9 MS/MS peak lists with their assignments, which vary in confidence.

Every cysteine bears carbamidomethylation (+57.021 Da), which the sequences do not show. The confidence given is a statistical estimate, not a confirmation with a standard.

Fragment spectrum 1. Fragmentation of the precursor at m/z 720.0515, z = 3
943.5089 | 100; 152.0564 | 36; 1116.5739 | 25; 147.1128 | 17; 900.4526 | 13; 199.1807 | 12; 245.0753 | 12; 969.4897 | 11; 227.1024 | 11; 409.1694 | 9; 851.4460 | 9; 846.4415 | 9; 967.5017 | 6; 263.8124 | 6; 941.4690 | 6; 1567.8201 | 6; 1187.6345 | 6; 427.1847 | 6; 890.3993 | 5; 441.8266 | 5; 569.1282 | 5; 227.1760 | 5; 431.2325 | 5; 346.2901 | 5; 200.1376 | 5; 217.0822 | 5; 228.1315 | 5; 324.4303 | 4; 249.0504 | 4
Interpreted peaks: 147.11 y1 +K; 846.44 y7; 943.51 y8 +P; 851.45 y14²⁺; 227.18 b2 +LL; 969.49 b8; 1116.57 b9 +F; 900.45 y15-NH3²⁺; 941.47 b16-NH3²⁺; 199.18 a2; 227.10 int. PE
Candidates, best first:
- LLDDNRELFVPEINETIK | 90%

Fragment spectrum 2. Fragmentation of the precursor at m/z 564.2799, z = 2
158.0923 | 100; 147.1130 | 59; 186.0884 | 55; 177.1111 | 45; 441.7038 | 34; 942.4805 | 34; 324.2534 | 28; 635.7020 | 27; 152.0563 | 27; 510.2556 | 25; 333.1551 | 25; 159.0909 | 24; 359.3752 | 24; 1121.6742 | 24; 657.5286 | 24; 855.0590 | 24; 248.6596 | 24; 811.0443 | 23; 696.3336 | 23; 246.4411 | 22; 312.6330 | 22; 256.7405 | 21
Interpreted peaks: 147.11 y1 +K; 510.26 y4 +TFD; 696.33 y5 +W; 942.48 y7 +FV; 186.09 b2 +NA; 333.16 b3 +F; 158.09 a2; 159.09 imm W
Candidates, best first:
- NAFVWTFDK | 99%

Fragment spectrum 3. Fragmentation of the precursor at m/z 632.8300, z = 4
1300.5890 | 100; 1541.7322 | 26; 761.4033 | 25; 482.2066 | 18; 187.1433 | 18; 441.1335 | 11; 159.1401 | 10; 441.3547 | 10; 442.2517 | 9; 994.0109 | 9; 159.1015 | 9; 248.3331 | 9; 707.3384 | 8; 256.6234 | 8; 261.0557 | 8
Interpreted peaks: 761.40 y7; 1300.59 b11; 707.34 b12²⁺ +L; 1541.73 b13 +Q; 187.14 a2
Candidates, best first:
- TLNDRHDYGLDLQLLSIDEGIK | 60%

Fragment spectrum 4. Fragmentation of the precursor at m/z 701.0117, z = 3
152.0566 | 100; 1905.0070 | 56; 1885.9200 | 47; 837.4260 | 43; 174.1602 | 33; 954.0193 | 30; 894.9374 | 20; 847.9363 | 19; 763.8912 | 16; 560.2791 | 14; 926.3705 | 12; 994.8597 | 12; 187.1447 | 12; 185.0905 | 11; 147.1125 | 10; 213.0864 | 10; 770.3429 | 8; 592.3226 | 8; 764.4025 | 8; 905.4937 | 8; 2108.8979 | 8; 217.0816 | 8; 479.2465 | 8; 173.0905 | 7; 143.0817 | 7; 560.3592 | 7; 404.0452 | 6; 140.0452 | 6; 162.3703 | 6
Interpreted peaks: 147.11 y1 +K; 479.25 y5; 592.32 y6 +L; 763.89 y14²⁺; 837.43 y15²⁺ +F; 894.94 y16²⁺ +D; 1885.92 y17 +P
Candidates, best first:
- GASPDFTQTRDYAVLSASSK | 90%

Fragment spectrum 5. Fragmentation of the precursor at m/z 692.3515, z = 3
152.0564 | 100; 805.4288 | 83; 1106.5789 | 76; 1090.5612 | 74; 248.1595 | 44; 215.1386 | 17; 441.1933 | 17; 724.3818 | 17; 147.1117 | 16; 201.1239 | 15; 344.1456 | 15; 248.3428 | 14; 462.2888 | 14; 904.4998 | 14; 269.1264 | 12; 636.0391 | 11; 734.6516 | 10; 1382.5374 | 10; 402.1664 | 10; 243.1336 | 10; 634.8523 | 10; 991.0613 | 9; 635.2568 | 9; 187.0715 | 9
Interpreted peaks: 147.11 y1 +K; 248.16 y2 +T; 462.29 y4 +TI; 805.43 y7 +DEV; 904.50 y8 +V; 1090.56 y10 +GE; 243.13 b2 +IE; 215.14 a2; 187.07 int. GE; 201.12 int. VT; 344.15 int. EVD
Candidates, best first:
- IEDITANDLGEVDEVTITK | 90%

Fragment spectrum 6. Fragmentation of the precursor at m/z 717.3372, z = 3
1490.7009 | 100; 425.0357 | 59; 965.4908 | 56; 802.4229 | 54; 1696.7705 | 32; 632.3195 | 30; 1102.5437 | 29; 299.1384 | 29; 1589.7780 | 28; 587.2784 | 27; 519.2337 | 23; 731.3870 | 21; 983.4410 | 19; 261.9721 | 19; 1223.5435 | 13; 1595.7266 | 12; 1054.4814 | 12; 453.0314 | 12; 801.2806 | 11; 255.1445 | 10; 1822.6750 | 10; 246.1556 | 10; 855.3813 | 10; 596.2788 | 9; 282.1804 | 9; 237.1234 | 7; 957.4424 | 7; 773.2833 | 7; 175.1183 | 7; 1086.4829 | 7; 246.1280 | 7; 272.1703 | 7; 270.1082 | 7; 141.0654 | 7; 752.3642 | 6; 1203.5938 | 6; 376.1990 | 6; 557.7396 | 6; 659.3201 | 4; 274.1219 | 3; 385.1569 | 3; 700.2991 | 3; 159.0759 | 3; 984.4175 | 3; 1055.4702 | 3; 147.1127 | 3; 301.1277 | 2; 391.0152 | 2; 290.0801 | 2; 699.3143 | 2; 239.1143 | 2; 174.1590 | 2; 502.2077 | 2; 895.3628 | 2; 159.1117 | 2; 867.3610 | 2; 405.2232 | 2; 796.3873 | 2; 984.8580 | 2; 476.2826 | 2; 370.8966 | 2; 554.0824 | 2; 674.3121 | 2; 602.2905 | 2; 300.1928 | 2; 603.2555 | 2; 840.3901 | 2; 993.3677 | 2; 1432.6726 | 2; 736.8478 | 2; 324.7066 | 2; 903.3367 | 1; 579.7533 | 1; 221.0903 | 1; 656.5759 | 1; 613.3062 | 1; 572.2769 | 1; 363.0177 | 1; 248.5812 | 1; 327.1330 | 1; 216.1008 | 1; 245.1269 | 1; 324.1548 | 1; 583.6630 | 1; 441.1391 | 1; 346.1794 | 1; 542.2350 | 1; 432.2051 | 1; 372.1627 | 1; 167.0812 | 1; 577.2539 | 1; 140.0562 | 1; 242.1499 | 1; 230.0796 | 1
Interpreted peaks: 175.12 y1 +R; 613.31 y4 +YQF; 957.44 y7 +NET; 1086.48 y8 +E; 1223.54 y9 +H; 1490.70 y12 +PGL; 1589.78 y13 +V; 159.08 b2 +GT; 596.28 y4-NH3; 736.85 y12-H2O²⁺; 141.07 b2-H2O; 270.11 b3-H2O; 405.22 int. PGLH
Candidates, best first:
- GTECIVPGLHENETYQFR | 90%

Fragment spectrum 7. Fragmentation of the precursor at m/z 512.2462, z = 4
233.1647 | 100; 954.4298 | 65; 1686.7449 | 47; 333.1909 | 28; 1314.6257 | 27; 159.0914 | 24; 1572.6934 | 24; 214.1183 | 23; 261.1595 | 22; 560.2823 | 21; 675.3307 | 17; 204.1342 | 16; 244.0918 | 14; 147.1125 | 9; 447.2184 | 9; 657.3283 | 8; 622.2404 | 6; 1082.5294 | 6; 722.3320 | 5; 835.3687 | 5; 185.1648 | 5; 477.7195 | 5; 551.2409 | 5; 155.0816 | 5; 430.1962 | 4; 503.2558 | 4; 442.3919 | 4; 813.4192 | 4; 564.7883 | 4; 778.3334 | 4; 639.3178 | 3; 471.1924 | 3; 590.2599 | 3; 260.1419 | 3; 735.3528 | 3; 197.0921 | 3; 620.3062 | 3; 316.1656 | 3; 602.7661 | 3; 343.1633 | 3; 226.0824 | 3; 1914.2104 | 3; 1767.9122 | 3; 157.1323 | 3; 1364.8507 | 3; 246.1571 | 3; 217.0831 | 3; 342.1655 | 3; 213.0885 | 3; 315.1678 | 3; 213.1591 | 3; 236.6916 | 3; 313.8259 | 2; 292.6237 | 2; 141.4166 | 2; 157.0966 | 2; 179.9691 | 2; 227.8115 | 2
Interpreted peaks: 147.11 y1 +K; 333.19 y2 +W; 954.43 y7; 477.72 y7²⁺; 1082.53 y8 +K; 1314.63 y10 +TM; 722.33 y11²⁺ +E; 1572.69 y12 +E; 1686.74 y13 +N; 261.16 b2 +FI; 316.17 y2-NH3; 778.33 y12-NH3²⁺; 835.37 y13-NH3²⁺; 233.16 a2; 185.16 int. IV-CO; 213.16 int. IV; 214.12 int. VN; 226.08 int. NE-H2O; 244.09 int. NE; 260.14 int. MK; 343.16 int. VNE; 159.09 imm W
Candidates, best first:
- FIVNEETMKPEEHEWK | 99%

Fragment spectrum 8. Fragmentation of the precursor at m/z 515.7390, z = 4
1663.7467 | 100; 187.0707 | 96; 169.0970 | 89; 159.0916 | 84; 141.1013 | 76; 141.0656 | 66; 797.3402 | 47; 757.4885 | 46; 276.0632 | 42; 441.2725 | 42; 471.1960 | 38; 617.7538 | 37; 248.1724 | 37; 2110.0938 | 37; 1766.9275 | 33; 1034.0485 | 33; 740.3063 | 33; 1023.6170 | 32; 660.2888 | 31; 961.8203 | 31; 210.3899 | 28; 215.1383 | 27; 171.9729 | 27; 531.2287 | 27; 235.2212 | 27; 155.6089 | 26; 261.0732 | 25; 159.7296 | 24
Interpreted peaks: 660.29 y10²⁺; 740.31 y11²⁺ +C; 1663.75 y13 +AI; 187.07 b2 +GE
Candidates, best first:
- GELPAICFNDDRHVCEK | 90%

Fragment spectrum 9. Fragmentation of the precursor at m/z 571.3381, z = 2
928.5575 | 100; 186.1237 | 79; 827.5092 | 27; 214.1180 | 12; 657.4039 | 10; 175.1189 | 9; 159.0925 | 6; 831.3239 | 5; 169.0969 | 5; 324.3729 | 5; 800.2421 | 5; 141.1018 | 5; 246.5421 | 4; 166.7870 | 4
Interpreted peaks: 175.12 y1 +R; 657.40 y6; 827.51 y8 +GI; 928.56 y9 +T; 214.12 b2 +NV; 186.12 a2
Candidates, best first:
- NVTGINLAALR | 90%

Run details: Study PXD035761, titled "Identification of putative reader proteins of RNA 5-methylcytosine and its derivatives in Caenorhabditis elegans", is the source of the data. organism=Caenorhabditis elegans. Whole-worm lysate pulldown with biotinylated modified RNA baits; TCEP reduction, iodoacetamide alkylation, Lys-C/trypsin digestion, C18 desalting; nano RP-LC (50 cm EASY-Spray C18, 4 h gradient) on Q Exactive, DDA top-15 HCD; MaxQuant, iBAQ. Protein digestion was performed with trypsin. The instrument used was Q Exactive. Fragments with a clear isotope pattern were recalculated as singly charged ions.